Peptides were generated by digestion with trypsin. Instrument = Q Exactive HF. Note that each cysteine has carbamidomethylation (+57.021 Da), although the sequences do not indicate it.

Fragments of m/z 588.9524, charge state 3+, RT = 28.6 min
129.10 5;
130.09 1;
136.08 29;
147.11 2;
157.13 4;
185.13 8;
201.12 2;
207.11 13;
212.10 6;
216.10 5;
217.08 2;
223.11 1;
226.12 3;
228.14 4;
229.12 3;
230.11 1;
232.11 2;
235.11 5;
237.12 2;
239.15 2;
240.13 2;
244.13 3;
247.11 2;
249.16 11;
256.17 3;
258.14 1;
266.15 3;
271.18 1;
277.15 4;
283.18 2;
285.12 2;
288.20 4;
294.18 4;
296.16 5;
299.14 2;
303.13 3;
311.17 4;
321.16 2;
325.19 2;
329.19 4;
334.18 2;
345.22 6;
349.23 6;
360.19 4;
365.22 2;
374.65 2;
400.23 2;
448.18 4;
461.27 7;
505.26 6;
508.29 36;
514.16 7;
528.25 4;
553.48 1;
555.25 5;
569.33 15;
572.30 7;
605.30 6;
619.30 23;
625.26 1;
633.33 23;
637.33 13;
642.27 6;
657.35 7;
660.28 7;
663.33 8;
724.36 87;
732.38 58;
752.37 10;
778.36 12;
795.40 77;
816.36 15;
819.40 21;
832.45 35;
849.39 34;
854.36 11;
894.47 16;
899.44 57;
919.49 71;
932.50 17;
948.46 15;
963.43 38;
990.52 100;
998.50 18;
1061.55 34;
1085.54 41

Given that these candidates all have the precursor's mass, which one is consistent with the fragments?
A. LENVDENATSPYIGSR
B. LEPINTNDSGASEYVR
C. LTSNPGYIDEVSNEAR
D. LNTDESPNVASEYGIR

Candidate D. b and y ion matches: 0 for A, 1 for B, 0 for C and 10 for D.

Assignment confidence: 99%
Identified fragments: Y immonium = 136.08, b2 = 228.14, int(VAS-18) = 240.13, int(VAS) = 258.14, y2-17 = 271.18, y2 = 288.20, int(SPN) = 299.14, b3-18 = 311.17, b3 = 329.19, int(YGI) = 334.18, y3 = 345.22, y4 = 508.29, b5-18 = 555.25, y5 = 637.33, b6-18 = 642.27, b6 = 660.28, y6 = 724.36, y7-17 = 778.36, y7 = 795.40, b8-17 = 854.36, y8 = 894.47